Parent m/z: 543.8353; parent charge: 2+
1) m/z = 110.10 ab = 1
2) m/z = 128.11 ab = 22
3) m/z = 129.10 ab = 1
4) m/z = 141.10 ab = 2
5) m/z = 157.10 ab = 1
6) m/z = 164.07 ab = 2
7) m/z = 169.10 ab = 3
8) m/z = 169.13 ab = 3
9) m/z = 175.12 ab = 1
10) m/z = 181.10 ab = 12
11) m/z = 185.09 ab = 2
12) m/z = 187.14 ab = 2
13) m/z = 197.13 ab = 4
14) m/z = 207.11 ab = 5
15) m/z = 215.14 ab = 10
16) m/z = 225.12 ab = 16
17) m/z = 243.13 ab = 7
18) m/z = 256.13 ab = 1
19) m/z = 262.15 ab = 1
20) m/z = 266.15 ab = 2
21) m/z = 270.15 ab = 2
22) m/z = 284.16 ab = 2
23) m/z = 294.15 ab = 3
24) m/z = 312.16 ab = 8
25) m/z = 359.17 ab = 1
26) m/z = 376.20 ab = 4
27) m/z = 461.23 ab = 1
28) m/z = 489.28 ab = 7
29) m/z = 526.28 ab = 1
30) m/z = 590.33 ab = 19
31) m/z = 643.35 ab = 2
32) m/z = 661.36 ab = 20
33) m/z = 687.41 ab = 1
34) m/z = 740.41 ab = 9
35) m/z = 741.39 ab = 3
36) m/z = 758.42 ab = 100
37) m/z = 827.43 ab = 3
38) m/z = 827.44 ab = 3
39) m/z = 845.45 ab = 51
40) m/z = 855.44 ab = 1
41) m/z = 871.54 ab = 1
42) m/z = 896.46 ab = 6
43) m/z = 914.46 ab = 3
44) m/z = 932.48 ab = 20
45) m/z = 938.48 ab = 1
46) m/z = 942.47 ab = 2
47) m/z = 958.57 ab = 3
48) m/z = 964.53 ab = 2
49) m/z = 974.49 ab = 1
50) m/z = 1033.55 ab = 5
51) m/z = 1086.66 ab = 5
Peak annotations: {"175.12": "y1 +R", "687.41": "y6", "871.54": "y8 +LA", "958.57": "y9 +S", "1086.66": "parent"}
Sequence: KSLASQLALR
Estimated confidence: 90%
Molecular formula: C47H87N15O14; Protein: Copia protein (GIP, P04146); Residues: 91-100; Stretches of unproven order: L3-A4, S5-L9

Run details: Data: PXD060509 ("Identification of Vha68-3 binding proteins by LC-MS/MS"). Species sampled: Drosophila melanogaster. HA-tag immunoprecipitation from transfected S2 cells; SDS-PAGE, in-gel trypsin digestion, StageTip desalting; Easy-nLC 1200 C18 nanoLC, Orbitrap Fusion Lumos DDA with HCD; label-free quantification. Sample details: strain: S2 cell line; material: cells; extract: anti-HA immunoprecipitate, in-gel digest. Digested with trypsin. Acquired on Orbitrap Fusion Lumos. Where isotope peaks gave a fragment's charge, it was converted to its singly charged m/z.